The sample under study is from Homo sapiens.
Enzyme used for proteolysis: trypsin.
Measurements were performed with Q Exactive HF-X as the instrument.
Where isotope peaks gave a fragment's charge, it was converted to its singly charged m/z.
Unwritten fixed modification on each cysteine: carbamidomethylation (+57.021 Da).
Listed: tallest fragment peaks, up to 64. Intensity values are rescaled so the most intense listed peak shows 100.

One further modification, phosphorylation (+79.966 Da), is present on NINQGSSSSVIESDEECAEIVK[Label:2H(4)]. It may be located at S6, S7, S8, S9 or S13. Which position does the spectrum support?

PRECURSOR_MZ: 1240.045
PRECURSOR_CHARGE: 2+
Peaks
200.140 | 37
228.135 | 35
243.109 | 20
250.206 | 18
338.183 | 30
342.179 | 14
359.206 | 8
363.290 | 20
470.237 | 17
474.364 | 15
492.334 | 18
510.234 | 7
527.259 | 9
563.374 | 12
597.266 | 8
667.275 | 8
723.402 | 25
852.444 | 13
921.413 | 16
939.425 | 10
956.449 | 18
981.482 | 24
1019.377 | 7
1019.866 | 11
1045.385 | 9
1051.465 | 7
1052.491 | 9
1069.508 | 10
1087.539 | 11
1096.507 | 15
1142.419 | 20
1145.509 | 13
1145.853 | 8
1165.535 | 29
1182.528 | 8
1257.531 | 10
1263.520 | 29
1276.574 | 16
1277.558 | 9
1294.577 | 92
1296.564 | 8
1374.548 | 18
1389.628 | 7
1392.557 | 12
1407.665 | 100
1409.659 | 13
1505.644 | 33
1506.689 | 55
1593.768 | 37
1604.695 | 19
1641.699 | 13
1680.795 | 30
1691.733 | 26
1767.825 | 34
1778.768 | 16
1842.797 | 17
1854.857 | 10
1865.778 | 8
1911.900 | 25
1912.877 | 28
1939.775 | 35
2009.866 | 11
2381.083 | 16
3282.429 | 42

Take y(10) at 1263.520, y(12) at 1505.644 and y(13) at 1604.695: this evidence fits S13 and not S9. Localization to S13 is in line with y(10) at 1263.520, y(12) at 1505.644 and y(14) at 1691.733; localization to S8 is not. The ions y(10) at 1263.520, y(12) at 1505.644 and y(14) at 1691.733 fit S13 and not S7. Localized to S13: NINQGSSSSVIES[Phospho]DEECAEIVK[Label:2H(4)].

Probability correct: 99%
Fragment ions:
1407.665  y(12)-H3PO4
1294.577  y(11)-H3PO4
200.140  a(2)
1593.768  y(14)-H3PO4
228.135  b(2)
1767.825  y(16)-H3PO4
1505.644  y(12)
1680.795  y(15)-H3PO4
1263.520  y(10)
1165.535  y(10)-H3PO4
1691.733  y(14)
1911.900  y(18)-H3PO4
723.402  y(6)
981.482  y(8)
363.290  y(3)
243.109  internal-NQ
1604.695  y(13)
492.334  y(4)
250.206  y(2)
956.449  b(10)-H2O
1374.548  y(11)-H2O
470.237  b(4)
1778.768  y(15)
1096.507  y(9)
342.179  b(3)
852.444  y(7)
563.374  y(5)
1392.557  y(11)
1087.539  b(11)
2009.866  y(18)
1854.857  y(17)-H3PO4
527.259  b(5)
1865.778  y(16)
597.266  b(6)-NH3
510.234  b(5)-NH3